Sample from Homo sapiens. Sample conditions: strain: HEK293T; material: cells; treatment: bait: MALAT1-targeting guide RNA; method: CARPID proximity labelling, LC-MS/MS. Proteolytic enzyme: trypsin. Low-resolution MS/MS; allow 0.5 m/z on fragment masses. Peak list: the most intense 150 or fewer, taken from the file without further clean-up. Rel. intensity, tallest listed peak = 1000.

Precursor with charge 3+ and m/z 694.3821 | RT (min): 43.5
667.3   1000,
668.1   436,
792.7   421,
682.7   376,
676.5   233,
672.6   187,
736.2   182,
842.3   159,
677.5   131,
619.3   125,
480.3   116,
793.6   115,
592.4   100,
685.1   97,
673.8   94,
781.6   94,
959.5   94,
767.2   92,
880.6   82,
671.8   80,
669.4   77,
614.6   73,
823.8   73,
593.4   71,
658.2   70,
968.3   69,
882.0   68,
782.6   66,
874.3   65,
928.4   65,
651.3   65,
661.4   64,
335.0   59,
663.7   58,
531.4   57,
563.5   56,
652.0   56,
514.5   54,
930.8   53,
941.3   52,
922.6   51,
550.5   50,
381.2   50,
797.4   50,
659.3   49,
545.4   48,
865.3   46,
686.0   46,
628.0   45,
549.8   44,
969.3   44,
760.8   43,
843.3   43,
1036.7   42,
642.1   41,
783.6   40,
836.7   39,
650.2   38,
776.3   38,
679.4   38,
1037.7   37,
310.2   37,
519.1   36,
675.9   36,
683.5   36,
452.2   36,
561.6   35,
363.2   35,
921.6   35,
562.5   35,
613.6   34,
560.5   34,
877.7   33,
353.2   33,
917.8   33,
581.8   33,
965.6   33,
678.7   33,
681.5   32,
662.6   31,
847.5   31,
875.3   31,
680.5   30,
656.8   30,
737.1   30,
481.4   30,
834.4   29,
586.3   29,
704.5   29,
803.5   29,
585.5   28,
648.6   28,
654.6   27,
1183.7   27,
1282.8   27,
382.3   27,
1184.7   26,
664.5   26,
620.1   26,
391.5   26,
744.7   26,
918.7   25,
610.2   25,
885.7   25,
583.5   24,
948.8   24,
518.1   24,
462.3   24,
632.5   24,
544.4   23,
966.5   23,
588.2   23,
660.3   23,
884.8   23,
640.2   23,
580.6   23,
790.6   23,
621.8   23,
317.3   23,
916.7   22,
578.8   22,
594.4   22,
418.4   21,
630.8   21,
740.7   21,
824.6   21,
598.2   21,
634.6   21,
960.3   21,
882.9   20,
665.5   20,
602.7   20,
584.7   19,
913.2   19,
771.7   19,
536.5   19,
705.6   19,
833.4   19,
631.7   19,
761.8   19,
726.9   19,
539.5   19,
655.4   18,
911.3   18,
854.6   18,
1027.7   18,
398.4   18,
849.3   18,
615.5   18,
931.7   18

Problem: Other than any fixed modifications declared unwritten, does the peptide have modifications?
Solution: Yes, the following: oxidation on M11.

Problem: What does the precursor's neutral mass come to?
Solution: 2080.124 Da. Working: subtract the proton mass 1.00728 from the m/z, then multiply by 3.

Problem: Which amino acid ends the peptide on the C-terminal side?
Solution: K, that is, lysine.

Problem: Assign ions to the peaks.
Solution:
317.3  y3
418.4  y4
480.3  b5-H2O
481.4  b5-H2O 13C
531.4  y5
592.4  b11-H2O^2+
619.3  y17^3+
736.2  y13^2+
781.6  y7
792.7  y14^2+
842.3  y15^2+
880.6  y8
959.5  b18-H2O^2+ or b18-NH3^2+
1027.7  y9

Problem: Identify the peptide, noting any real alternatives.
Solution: EPTAVLKDEAM(ox)VLHLTLGK
Est. probability: 99%

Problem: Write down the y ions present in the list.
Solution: y3, y4, y5, y7, y8, y9, y13, y14, y15 and y17.

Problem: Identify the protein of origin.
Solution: HEAT repeat-containing protein 1 (HEATR1, Q9H583), residues 1048 to 1066.

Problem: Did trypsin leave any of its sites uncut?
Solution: Uncut after K7; total 1.